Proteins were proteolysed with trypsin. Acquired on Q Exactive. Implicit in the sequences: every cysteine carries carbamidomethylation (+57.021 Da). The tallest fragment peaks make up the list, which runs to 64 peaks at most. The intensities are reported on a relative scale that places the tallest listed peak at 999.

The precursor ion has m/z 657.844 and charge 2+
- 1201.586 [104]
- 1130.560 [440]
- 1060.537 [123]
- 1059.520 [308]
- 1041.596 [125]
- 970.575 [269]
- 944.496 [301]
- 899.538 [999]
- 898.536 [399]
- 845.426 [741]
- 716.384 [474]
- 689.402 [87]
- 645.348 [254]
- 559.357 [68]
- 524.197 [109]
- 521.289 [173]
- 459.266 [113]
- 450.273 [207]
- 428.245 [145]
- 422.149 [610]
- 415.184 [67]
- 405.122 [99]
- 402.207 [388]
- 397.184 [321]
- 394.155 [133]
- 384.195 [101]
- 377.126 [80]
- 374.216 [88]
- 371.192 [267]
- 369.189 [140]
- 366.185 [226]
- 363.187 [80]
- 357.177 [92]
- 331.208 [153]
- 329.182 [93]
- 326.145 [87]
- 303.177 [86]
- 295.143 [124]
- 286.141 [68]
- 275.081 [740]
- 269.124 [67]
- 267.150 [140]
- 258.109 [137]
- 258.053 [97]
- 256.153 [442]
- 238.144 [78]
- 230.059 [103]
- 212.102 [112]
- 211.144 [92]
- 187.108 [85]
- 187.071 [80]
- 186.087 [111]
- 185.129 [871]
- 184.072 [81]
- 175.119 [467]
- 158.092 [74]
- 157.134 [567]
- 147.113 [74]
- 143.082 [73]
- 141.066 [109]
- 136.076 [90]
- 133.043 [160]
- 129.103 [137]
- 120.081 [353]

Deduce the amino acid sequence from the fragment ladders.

Precursor neutral mass is 1313.673 Da (m/z 657.844, charge state 2+).

y series from the C-terminal end, starting value H2O + H+ (19.018):
y1 175.119: +156.101 = R
y? 331.208: +156.089 = a gap consistent with R, or G + V
y? 459.266: +128.058 = Q
y? 645.348: +186.082 = W
y? 716.384: +71.036 = A
y? 845.426: +129.042 = E
y? 944.496: +99.070 = V
y? 1059.520: +115.024 = D
y? 1130.560: +71.040 = A
y? 1201.586: +71.026 = A
Remainder from the last y ion to MH+: 113.09 = L/I

Series: b; read from: N-terminus; start: a proton (1.007):
b2 185.129: +184.122 = a gap consistent with A + L/I
b? 371.192: +186.063 = a gap consistent with W, or A + D, or E + G

Partial sequence: LAADVEAWQ[156.089 Da]R. Read L as L or I.

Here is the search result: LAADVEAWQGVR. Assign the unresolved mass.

The gap of 156.089 is GV, calculated 156.090.
Peptide mass: 1313.673 Da (calculated).

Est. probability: 99%
Fragment matches: 175.119 [y1 +R] | 331.208 [y3 +GV] | 459.266 [y4 +Q] | 645.348 [y5 +W] | 716.384 [y6 +A] | 845.426 [y7 +E] | 944.496 [y8 +V] | 1059.520 [y9 +D] | 1130.560 [y10 +A] | 1201.586 [y11 +A] | 185.129 [b2 +LA] | 371.192 [b4 +AD] | 158.092 [y1-NH3] | 157.134 [a2] | 258.109 [int AAD] | 286.141 [int ADV] | 357.177 [int AADV] | 415.184 [int ADVE]